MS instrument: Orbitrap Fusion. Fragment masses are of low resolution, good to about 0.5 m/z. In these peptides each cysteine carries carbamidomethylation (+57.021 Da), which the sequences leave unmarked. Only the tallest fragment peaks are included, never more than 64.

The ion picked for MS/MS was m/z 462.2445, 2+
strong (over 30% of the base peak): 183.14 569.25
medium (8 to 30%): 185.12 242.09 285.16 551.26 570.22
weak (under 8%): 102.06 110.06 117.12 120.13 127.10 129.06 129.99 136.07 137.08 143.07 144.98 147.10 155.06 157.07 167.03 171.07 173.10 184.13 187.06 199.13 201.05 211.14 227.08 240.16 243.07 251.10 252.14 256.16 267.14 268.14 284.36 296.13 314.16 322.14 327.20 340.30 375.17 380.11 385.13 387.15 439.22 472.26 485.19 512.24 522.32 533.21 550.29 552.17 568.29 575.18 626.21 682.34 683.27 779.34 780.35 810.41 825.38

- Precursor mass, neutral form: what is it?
  Evaluating 2 × (m/z − 1.00728) gives 922.474 Da.

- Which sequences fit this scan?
  #1 SGPLPSAER[+10.0083] (firm)

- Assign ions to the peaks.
  117.12 = a2 | 127.10 = b2-H2O | 144.98 = b2 | 185.12 = y1 | 242.09 = b3 | 285.16 = y5(2+) | 296.13 = y2-H2O | 314.16 = y2 | 327.20 = a4 | 385.13 = y3 | 472.26 = y4 | 551.26 = y5-H2O | 569.25 = y5 | 570.22 = y5 13C | 682.34 = y6 | 683.27 = y6 13C | 779.34 = y7 | 780.35 = y7 13C

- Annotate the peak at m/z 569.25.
  m/z 569.25 is labelled y5, which refers to the last 5 residues (PSAER), charge 1+.

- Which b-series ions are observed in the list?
  b2 and b3.